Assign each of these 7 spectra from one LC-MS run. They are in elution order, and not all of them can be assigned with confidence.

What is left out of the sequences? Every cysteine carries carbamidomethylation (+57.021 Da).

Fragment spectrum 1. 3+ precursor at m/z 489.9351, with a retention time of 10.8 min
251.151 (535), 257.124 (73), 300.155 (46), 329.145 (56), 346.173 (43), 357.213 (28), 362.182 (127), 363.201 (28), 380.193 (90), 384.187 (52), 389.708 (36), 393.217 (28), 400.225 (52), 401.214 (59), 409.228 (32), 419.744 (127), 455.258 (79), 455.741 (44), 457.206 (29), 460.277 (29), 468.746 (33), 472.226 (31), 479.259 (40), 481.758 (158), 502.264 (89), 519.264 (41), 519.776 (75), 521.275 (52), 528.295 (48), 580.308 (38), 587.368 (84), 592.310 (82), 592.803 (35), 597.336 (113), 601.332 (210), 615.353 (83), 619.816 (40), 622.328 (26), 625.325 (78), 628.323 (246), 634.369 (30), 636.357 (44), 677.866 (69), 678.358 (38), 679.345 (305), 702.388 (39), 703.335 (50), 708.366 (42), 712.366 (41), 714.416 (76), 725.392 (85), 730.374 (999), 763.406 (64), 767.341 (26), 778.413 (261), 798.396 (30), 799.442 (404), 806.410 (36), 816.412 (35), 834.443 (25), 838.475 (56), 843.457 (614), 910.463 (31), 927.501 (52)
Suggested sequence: IVAEQQPDGNLRK [near certain]
Fragment matches:
  587.368 y5
  702.388 y6
  799.442 y7
  400.225 y7 2+
  927.501 y8
  592.803 y10 2+
  628.323 y11 2+
  455.741 y8-NH3 2+
  519.776 y9-NH3 2+
  619.816 y11-NH3 2+

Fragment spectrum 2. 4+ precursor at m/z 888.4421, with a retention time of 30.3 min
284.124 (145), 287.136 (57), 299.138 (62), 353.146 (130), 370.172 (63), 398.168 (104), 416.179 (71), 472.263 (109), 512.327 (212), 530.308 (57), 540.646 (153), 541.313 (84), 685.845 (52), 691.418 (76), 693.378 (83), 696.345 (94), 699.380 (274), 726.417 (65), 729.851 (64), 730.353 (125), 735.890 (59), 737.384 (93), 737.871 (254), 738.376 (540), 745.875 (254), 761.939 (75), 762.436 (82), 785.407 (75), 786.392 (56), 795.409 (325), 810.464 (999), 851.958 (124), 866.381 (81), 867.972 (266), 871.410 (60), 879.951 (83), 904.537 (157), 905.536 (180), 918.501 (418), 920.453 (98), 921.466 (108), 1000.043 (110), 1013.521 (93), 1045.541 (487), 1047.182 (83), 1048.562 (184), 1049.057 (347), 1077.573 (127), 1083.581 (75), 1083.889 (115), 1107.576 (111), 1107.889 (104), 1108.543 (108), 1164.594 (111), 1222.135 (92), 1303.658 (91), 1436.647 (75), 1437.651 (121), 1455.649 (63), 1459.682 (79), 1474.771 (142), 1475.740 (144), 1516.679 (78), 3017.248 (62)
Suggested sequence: unknown

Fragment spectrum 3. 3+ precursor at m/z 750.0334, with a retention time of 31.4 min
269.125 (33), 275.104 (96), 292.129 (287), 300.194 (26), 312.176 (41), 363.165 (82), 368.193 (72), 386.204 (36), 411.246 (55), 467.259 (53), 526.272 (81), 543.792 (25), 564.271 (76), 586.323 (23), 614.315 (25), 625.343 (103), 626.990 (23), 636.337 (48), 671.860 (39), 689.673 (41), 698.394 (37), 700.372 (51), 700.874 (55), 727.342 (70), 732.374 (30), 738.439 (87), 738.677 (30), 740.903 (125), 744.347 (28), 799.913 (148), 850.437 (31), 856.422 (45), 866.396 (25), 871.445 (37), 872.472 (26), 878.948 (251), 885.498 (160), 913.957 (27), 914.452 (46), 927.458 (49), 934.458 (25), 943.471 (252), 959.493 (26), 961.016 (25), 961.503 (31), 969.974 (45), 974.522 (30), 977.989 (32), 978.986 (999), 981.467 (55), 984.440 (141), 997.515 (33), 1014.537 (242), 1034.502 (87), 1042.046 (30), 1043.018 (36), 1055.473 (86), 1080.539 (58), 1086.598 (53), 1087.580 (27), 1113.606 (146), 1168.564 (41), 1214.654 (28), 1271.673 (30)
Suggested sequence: unknown

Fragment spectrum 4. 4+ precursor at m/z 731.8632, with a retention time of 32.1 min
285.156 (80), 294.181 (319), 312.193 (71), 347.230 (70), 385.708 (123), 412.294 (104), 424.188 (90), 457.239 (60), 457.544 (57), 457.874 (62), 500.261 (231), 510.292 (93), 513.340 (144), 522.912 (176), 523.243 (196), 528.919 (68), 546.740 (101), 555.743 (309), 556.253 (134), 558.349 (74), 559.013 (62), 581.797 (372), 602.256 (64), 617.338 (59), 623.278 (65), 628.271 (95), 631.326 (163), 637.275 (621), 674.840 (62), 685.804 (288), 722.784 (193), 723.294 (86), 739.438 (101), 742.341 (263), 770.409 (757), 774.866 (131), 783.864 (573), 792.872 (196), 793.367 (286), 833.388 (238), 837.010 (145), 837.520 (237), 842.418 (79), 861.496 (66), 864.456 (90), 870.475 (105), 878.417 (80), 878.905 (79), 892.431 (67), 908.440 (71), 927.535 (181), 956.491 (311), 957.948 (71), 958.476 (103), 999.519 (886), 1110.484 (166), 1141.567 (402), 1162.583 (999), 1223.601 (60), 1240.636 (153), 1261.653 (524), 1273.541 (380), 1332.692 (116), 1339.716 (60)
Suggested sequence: EAHVRDESADYPITVVGQWPYYLSK at M+1 [near certain]
Fragment matches:
  347.230 y3
  510.292 y4
  770.409 y6
  385.708 y6 2+
  956.491 y7
  1141.567 y9
  1240.636 y10
  1339.716 y11
  1110.484 b10
  555.743 b10 2+
  1273.541 b11
  637.275 b11 2+
  685.804 b12 2+
  457.544 b12 3+
  742.341 b13 2+
  792.872 b14 2+
  528.919 b14 3+
  1223.601 y10-NH3
  546.740 b10-H2O 2+
  628.271 b11-H2O 2+
  783.864 b14-H2O 2+
  833.388 b15-H2O 2+
  285.156 int. VGQ
  294.181 int. PIT-H2O
  312.193 int. PIT
  424.188 int. PYY
  457.874 b12 3+ 13C
  793.367 b14 2+ 13C

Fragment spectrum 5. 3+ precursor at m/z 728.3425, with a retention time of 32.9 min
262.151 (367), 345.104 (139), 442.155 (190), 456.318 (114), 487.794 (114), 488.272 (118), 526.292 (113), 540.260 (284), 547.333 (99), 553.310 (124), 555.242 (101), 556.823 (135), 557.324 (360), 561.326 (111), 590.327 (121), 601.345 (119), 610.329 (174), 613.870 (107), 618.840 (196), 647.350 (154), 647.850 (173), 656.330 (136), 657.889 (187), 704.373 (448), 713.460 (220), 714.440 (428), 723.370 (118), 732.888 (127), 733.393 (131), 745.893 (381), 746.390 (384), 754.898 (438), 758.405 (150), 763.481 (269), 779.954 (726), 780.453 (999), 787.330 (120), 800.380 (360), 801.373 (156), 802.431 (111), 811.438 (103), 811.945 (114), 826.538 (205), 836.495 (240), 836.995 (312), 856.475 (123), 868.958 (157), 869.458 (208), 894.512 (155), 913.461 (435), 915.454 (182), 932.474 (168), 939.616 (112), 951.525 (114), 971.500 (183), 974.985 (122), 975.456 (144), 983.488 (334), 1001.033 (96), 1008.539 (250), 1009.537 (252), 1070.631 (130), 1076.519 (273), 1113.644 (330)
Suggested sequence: HTMGLPYIYPDNDLSYVAN [toss-up]
Fragment matches:
  540.260 b5
  800.380 b7
  913.461 b8
  1076.519 b9

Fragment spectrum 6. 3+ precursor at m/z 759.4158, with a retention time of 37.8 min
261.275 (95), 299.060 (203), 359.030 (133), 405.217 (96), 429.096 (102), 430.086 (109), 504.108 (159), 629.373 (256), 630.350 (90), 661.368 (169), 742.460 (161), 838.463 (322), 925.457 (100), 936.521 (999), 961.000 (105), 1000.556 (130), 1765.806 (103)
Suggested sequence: YLQPVPVGVPGELYIGGVGLAR + a sodium ion in place of a proton (+21.982 Da) (site open) [toss-up]
Fragment matches:
  629.373 y7
  742.460 y8
  838.463 y17 2+
  936.521 y19 2+
  1000.556 y20 2+
  405.217 b3

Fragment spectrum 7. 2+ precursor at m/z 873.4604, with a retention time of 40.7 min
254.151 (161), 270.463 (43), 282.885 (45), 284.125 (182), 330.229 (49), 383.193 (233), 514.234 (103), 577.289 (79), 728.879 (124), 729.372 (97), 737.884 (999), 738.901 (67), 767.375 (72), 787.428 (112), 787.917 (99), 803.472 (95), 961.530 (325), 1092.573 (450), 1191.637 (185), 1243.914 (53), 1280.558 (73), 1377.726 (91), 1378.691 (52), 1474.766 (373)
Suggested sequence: ATVPGEVMGTLLDVTSR [near certain]
Fragment matches:
  577.289 y5
  803.472 y7
  961.530 y9
  1092.573 y10
  1191.637 y11
  1377.726 y13
  1474.766 y14
  737.884 y14 2+
  787.428 y15 2+
  728.879 y14-H2O 2+
  729.372 y14-NH3 2+
  254.151 b3-H2O
  767.375 b8-H2O
  284.125 int. PGE
  383.193 int. VPGE
  514.234 int. PGEVM

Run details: Species of origin: Myxococcus xanthus DK 1622. Sample conditions: strain: DK1622 background; material: cells. Enzyme: trypsin. Fragmentation by HCD; spectra measured on Orbitrap Exploris 480.